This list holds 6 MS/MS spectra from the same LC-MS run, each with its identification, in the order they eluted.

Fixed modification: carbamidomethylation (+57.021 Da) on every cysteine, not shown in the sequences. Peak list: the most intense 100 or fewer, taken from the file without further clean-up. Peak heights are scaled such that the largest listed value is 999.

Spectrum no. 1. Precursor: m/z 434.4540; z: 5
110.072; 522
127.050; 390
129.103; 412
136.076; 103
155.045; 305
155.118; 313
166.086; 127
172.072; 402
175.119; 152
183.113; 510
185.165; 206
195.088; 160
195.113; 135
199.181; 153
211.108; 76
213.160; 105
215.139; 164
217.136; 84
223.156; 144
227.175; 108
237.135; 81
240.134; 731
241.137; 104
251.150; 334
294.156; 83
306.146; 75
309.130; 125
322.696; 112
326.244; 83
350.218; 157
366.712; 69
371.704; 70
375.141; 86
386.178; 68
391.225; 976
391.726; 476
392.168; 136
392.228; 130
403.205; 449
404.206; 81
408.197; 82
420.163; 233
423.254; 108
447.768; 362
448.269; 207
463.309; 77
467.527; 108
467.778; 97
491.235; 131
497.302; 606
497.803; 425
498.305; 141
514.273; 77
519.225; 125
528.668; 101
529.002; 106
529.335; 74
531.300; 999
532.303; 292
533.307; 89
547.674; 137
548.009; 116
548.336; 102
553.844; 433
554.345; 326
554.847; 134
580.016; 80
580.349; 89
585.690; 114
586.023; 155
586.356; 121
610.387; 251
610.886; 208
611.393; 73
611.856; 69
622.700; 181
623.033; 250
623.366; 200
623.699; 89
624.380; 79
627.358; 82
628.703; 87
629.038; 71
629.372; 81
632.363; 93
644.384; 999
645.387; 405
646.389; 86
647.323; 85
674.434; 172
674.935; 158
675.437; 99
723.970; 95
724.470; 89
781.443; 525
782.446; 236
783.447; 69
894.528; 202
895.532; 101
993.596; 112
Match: GNIENGHVKLIVIHLKNNR (secure, 99%)
Neutral mass: 2167.234 Da
Fragment annotation: [(175.119, "y1"), (403.205, "y3"), (531.300, "y4"), (644.384, "y5"), (322.696, "y5++"), (781.443, "y6"), (391.225, "y6++"), (894.528, "y7"), (447.768, "y7++"), (993.596, "y8"), (497.302, "y8++"), (553.844, "y9++"), (610.387, "y10++"), (674.434, "y11++"), (723.970, "y12++"), (528.668, "y13+++"), (547.674, "y14+++"), (585.690, "y15+++"), (628.703, "y16+++"), (172.072, "b2"), (386.178, "y3-NH3"), (514.273, "y4-NH3"), (155.045, "b2-NH3"), (185.165, "int IV-CO"), (195.088, "int GH"), (199.181, "int LI-CO"), (213.160, "int IV"), (223.156, "int IH-CO"), (227.175, "int LI"), (237.135, "int HV"), (251.150, "int IH"), (294.156, "int GHV"), (309.130, "int NGH"), (326.244, "int LIV"), (350.218, "int VIH"), (408.197, "int NGHV"), (110.072, "Imm-H"), (391.726, "y6++ M+1"), (392.228, "y6++ M+2"), (404.206, "y3 M+1"), (448.269, "y7++ M+1"), (497.803, "y8++ M+1"), (498.305, "y8++ M+2"), (529.002, "y13+++ M+1"), (529.335, "y13+++ M+2"), (532.303, "y4 M+1"), (533.307, "y4 M+2"), (548.009, "y14+++ M+1"), (554.345, "y9++ M+1"), (554.847, "y9++ M+2"), (586.023, "y15+++ M+1"), (586.356, "y15+++ M+2"), (610.886, "y10++ M+1"), (611.393, "y10++ M+2"), (629.038, "y16+++ M+1"), (629.372, "y16+++ M+2"), (645.387, "y5 M+1"), (646.389, "y5 M+2"), (674.935, "y11++ M+1"), (675.437, "y11++ M+2"), (724.470, "y12++ M+1"), (782.446, "y6 M+1"), (783.447, "y6 M+2"), (895.532, "y7 M+1")]

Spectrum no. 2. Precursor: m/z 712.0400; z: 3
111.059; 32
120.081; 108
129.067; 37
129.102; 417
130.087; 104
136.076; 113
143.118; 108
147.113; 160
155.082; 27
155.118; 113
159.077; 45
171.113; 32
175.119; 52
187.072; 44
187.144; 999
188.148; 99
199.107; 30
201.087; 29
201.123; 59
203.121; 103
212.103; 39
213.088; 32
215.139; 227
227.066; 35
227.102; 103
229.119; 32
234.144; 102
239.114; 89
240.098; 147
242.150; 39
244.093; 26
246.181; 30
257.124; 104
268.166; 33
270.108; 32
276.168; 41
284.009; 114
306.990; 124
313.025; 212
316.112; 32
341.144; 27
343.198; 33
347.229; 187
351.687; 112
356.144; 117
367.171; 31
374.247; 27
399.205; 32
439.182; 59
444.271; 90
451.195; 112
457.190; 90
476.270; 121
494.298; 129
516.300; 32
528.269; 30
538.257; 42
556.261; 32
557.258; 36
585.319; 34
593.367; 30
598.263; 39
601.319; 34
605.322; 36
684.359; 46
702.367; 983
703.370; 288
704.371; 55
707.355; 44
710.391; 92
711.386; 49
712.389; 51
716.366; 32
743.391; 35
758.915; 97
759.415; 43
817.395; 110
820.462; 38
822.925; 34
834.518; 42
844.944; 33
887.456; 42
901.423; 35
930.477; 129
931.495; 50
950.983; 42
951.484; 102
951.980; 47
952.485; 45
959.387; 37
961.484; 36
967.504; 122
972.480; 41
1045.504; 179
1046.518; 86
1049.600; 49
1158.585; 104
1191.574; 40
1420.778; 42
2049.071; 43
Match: TLQQQTFKIDIDPEETVK selected as M+1 (probable, 90%)
Neutral mass: 2133.098 Da (M+1 peak)
Fragment annotation: [(147.113, "y1"), (246.181, "y2"), (347.229, "y3"), (476.270, "y4"), (702.367, "y6"), (351.687, "y6++"), (817.395, "y7"), (930.477, "y8"), (1045.504, "y9"), (1158.585, "y10"), (215.139, "b2"), (343.198, "b3"), (129.102, "y1-H2O"), (130.087, "y1-NH3"), (684.359, "y6-H2O"), (822.925, "y14-H2O++"), (887.456, "y15-NH3++"), (950.983, "y16-H2O++"), (951.484, "y16-NH3++"), (187.144, "a2"), (199.107, "int PE-CO"), (201.123, "int TV"), (213.088, "int DP"), (227.102, "int PE"), (229.119, "int ID"), (242.150, "int LQ"), (257.124, "int QQ"), (276.168, "int FK"), (356.144, "int PEE"), (457.190, "int PEET"), (556.261, "int PEETV"), (120.081, "Imm-F"), (188.148, "a2 M+1"), (703.370, "y6 M+1"), (704.371, "y6 M+2"), (951.980, "y16-NH3++ M+1"), (952.485, "y16-NH3++ M+2")]

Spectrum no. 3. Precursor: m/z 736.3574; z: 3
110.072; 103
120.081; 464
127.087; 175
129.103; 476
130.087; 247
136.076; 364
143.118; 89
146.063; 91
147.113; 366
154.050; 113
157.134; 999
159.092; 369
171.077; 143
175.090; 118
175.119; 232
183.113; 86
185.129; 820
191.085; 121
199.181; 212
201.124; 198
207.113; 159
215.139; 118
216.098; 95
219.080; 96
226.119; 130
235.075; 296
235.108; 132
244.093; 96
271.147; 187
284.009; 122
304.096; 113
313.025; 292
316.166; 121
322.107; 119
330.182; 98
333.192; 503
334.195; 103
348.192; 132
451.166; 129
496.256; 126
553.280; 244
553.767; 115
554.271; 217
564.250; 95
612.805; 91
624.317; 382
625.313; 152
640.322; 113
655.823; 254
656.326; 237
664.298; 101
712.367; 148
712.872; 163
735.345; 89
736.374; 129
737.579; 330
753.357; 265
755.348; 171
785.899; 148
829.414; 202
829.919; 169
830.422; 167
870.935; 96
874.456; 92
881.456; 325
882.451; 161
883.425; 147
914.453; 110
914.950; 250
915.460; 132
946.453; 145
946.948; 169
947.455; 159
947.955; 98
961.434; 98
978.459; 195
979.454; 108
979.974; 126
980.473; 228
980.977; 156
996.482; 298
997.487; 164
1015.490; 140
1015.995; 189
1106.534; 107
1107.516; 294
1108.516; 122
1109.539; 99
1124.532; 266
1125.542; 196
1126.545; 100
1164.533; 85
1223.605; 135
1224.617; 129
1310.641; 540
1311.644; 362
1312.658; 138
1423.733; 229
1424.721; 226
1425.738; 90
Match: IAMSM(ox)SFLSVQDKEAGYWK (secure, 98%)
Neutral mass: 2206.050 Da
Fragment annotation: [(147.113, "y1"), (333.192, "y2"), (496.256, "y3"), (553.280, "y4"), (624.317, "y5"), (753.357, "y6"), (881.456, "y7"), (996.482, "y8"), (1124.532, "y9"), (1223.605, "y10"), (1310.641, "y11"), (655.823, "y11++"), (1423.733, "y12"), (712.367, "y12++"), (785.899, "y13++"), (829.414, "y14++"), (946.453, "y16++"), (185.129, "b2"), (316.166, "b3"), (129.103, "y1-H2O"), (130.087, "y1-NH3"), (978.459, "y8-H2O"), (1106.534, "y9-H2O"), (1107.516, "y9-NH3"), (553.767, "y9-H2O++"), (914.453, "y16-CH4SO++"), (157.134, "a2"), (183.113, "int LS-H2O"), (191.085, "int MS-CO"), (201.124, "int LS"), (207.113, "int SF-CO"), (216.098, "int QD-CO"), (219.080, "int MS"), (235.075, "int SM(ox)"), (235.108, "int SF"), (244.093, "int QD"), (304.096, "int SM(ox)S-H2O"), (322.107, "int SM(ox)S"), (330.182, "int SFL-H2O"), (348.192, "int SFL"), (120.081, "Imm-F"), (136.076, "Imm-Y"), (159.092, "Imm-W"), (334.195, "y2 M+1"), (656.326, "y11++ M+1"), (712.872, "y12++ M+1"), (829.919, "y14++ M+1"), (830.422, "y14++ M+2"), (946.948, "y16++ M+1"), (947.455, "y16++ M+2"), (947.955, "y16++ M+3"), (979.454, "y8-H2O M+1"), (997.487, "y8 M+1"), (1108.516, "y9-NH3 M+1"), (1125.542, "y9 M+1"), (1126.545, "y9 M+2"), (1224.617, "y10 M+1"), (1311.644, "y11 M+1"), (1312.658, "y11 M+2")]

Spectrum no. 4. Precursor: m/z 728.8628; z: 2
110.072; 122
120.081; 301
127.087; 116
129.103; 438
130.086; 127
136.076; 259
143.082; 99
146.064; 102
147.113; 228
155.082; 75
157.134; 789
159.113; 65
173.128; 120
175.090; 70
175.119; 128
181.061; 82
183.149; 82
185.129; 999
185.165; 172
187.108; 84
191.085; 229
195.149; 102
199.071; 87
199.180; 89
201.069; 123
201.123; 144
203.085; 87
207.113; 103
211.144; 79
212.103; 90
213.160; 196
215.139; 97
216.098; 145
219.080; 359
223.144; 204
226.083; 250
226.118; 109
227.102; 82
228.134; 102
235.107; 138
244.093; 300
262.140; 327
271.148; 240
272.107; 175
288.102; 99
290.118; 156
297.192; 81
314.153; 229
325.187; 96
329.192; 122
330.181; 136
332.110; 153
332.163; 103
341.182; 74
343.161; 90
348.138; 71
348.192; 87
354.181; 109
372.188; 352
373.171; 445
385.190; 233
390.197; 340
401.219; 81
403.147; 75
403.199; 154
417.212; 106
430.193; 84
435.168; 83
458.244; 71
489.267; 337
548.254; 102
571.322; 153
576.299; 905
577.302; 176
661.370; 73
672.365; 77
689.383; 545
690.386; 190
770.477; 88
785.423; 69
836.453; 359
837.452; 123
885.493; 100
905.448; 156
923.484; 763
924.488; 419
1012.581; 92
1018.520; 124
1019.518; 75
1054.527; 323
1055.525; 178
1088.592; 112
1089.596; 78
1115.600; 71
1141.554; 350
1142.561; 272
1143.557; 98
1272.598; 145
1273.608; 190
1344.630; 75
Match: IAMSMSFLSVQDK (secure, 99%)
Neutral mass: 1455.711 Da
Fragment annotation: [(147.113, "y1"), (262.140, "y2"), (390.197, "y3"), (489.267, "y4"), (576.299, "y5"), (689.383, "y6"), (836.453, "y7"), (923.484, "y8"), (1054.527, "y9"), (1141.554, "y10"), (1272.598, "y11"), (185.129, "b2"), (403.199, "b4"), (129.103, "y1-H2O"), (130.086, "y1-NH3"), (372.188, "y3-H2O"), (373.171, "y3-NH3"), (385.190, "b4-H2O"), (157.134, "a2"), (159.113, "int SV-CO"), (173.128, "int LS-CO"), (175.090, "int AM-CO"), (187.108, "int SV"), (191.085, "int MS-CO"), (201.069, "int MS-H2O"), (201.123, "int LS"), (203.085, "int AM"), (207.113, "int SF-CO"), (216.098, "int QD-CO"), (219.080, "int MS"), (228.134, "int VQ"), (235.107, "int SF"), (244.093, "int QD"), (272.107, "int AMS-H2O"), (290.118, "int AMS"), (330.181, "int SFL-H2O"), (343.161, "int VQD"), (348.192, "int SFL"), (430.193, "int SVQD"), (120.081, "Imm-F"), (577.302, "y5 M+1"), (690.386, "y6 M+1"), (837.452, "y7 M+1"), (924.488, "y8 M+1"), (1055.525, "y9 M+1"), (1142.561, "y10 M+1"), (1143.557, "y10 M+2"), (1273.608, "y11 M+1")]

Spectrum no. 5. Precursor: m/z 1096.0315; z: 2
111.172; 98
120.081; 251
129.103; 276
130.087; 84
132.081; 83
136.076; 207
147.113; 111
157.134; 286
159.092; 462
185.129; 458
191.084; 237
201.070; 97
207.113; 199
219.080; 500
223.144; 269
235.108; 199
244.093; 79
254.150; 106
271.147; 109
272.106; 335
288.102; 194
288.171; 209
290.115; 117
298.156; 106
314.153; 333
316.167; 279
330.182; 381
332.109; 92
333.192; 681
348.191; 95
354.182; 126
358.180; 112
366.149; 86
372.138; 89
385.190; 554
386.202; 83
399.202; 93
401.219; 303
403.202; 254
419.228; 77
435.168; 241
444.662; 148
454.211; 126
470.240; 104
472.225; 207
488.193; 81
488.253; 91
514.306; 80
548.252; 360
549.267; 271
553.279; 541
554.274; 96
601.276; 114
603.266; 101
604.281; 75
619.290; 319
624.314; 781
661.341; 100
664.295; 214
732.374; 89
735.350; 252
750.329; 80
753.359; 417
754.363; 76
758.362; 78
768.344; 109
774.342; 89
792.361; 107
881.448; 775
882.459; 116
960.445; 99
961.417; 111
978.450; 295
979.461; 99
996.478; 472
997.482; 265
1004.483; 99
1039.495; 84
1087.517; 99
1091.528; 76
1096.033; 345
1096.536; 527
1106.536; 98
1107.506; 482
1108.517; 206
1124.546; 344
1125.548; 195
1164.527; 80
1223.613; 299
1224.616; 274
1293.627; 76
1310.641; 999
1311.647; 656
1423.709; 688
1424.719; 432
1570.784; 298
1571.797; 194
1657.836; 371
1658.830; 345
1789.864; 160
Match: IAMSMSFLSVQDKEAGYWK (secure, 99%)
Neutral mass: 2190.048 Da
Fragment annotation: [(147.113, "y1"), (333.192, "y2"), (553.279, "y4"), (624.314, "y5"), (753.359, "y6"), (881.448, "y7"), (996.478, "y8"), (1124.546, "y9"), (1223.613, "y10"), (1310.641, "y11"), (1423.709, "y12"), (1570.784, "y13"), (1657.836, "y14"), (1039.495, "y18++"), (185.129, "b2"), (316.167, "b3"), (403.202, "b4"), (768.344, "b7"), (129.103, "y1-H2O"), (130.087, "y1-NH3"), (735.350, "y6-H2O"), (1106.536, "y9-H2O"), (1107.506, "y9-NH3"), (1293.627, "y11-NH3"), (298.156, "b3-H2O"), (385.190, "b4-H2O"), (603.266, "b6-H2O"), (750.329, "b7-H2O"), (157.134, "a2"), (288.171, "a3"), (1087.517, "p-NH3++"), (1096.033, "p++"), (191.084, "int MS-CO"), (201.070, "int MS-H2O"), (207.113, "int SF-CO"), (219.080, "int MS"), (235.108, "int SF"), (244.093, "int QD"), (272.106, "int AMS-H2O"), (290.115, "int AMS"), (330.182, "int SFL-H2O"), (348.191, "int SFL"), (366.149, "int MSF"), (386.202, "int KEAG"), (120.081, "Imm-F"), (136.076, "Imm-Y"), (159.092, "Imm-W"), (754.363, "y6 M+1"), (997.482, "y8 M+1"), (1096.536, "p++ M+1"), (1108.517, "y9-NH3 M+1"), (1125.548, "y9 M+1"), (1224.616, "y10 M+1"), (1311.647, "y11 M+1"), (1424.719, "y12 M+1"), (1571.797, "y13 M+1"), (1658.830, "y14 M+1")]

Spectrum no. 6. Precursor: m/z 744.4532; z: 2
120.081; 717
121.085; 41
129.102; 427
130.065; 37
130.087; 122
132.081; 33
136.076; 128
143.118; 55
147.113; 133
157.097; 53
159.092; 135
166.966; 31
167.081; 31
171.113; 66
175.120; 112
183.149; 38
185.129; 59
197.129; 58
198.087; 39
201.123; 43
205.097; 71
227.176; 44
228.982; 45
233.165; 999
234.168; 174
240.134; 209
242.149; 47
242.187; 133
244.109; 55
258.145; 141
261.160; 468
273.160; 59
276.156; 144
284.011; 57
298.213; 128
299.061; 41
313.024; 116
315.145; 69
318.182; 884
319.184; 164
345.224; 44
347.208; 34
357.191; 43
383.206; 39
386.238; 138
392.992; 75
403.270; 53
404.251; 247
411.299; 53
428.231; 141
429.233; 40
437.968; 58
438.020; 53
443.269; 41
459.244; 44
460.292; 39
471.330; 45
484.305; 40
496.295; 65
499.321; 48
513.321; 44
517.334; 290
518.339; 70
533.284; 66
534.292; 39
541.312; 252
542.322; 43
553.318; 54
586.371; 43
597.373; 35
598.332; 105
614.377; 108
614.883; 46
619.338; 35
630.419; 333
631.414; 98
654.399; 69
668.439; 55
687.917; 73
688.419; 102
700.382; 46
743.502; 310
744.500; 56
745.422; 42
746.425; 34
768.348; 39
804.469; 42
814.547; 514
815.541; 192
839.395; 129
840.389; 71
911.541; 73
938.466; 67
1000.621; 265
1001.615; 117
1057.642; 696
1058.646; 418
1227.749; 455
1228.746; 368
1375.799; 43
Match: IFGLGWAIILKEK (secure, 99%)
Neutral mass: 1486.892 Da
Fragment annotation: [(147.113, "y1"), (276.156, "y2"), (404.251, "y3"), (517.334, "y4"), (630.419, "y5"), (814.547, "y7"), (1000.621, "y8"), (1057.642, "y9"), (1227.749, "y11"), (614.377, "y11++"), (687.917, "y12++"), (261.160, "b2"), (318.182, "b3"), (129.102, "y1-H2O"), (130.087, "y1-NH3"), (258.145, "y2-H2O"), (386.238, "y3-H2O"), (499.321, "y4-H2O"), (233.165, "a2"), (143.118, "int GL-CO"), (171.113, "int GL"), (185.129, "int AI"), (205.097, "int FG"), (227.176, "int II"), (242.187, "int LK"), (244.109, "int GW"), (298.213, "int AII"), (315.145, "int GWA"), (357.191, "int LGW"), (411.299, "int AIIL"), (428.231, "int LGWA"), (120.081, "Imm-F"), (159.092, "Imm-W"), (121.085, "Imm-F M+1"), (234.168, "a2 M+1"), (319.184, "b3 M+1"), (429.233, "int LGWA M+1"), (518.339, "y4 M+1"), (614.883, "y11++ M+1"), (688.419, "y12++ M+1"), (1001.615, "y8 M+1"), (1058.646, "y9 M+1"), (1228.746, "y11 M+1")]

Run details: The sample comes from Homo sapiens. Digestion: trypsin. Fragmentation technique: HCD.